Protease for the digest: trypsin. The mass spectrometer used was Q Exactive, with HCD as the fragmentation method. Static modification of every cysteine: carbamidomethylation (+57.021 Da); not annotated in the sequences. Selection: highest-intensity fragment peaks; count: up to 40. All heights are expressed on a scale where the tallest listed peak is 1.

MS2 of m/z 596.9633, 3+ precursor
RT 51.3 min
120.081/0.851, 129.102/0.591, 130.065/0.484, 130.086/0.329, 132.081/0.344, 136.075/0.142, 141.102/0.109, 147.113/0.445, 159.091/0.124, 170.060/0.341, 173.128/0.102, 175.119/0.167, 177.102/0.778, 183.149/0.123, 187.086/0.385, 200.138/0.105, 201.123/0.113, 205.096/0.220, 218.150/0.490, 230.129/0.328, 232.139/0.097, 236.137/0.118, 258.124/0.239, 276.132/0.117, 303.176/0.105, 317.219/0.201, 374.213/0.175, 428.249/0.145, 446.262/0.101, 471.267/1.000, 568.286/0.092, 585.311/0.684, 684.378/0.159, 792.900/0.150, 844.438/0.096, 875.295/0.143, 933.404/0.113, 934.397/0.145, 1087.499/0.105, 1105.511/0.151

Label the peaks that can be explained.
471.267 (y5); 120.081 (imm(F)); 177.102 (a2); 585.311 (y6); 187.086 (b2-H2O); 205.096 (b2); 374.213 (y4); 175.119 (y1); 684.378 (y7); 1105.511 (b10); 792.900 (y15²⁺); 236.137 (y5²⁺); 201.123 (internal-LS); 303.176 (y3); 1087.499 (b10-H2O); 173.128 (internal-LS-CO); 232.139 (y2); 844.438 (b8); 568.286 (y6-NH3)

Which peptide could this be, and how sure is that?
GFEGRPLSCTVNPAAGR - 0.99